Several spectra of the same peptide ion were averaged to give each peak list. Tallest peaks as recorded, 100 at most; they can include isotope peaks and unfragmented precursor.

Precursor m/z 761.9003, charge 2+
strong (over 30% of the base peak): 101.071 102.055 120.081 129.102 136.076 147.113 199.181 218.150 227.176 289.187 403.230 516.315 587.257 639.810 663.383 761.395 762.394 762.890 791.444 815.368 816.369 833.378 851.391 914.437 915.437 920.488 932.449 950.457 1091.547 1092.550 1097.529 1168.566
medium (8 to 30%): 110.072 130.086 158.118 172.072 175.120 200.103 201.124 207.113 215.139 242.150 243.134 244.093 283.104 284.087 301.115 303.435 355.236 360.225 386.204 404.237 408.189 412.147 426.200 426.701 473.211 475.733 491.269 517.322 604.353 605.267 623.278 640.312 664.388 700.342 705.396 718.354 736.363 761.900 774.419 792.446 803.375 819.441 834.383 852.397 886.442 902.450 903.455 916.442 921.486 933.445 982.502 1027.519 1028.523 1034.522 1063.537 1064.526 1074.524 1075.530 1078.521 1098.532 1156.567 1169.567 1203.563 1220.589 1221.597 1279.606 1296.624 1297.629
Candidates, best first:
1. ILQADYNTLMAAAK - confident, 99%
Modifications: none; Chemical formula: C67H111N17O21S; Calculated monoisotopic mass: 1521.7861 Da
Fragment ions: immonium Q at 101.071, y1-18 at 129.102, y1-17 at 130.086, immonium Y at 136.076, y1 at 147.113, a2 at 199.181, y2-17 at 201.124, y2 at 218.150, b2 at 227.176, y3 at 289.187, b3 at 355.236, y4 at 360.225, y5 at 491.269, y6 at 604.353, y12-18^2 at 639.810, y12-18^2 M+1 at 640.312, y7 at 705.396, parent^2 at 761.900, y8 at 819.441, y9 at 982.502, y10 at 1097.529, y10 M+1 at 1098.532, y11 at 1168.566, y11 M+1 at 1169.567, y12-17 at 1279.606, y12 at 1296.624, y12 M+1 at 1297.629

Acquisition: Sample source (organism): Escherichia coli. Fragmentation used: HCD.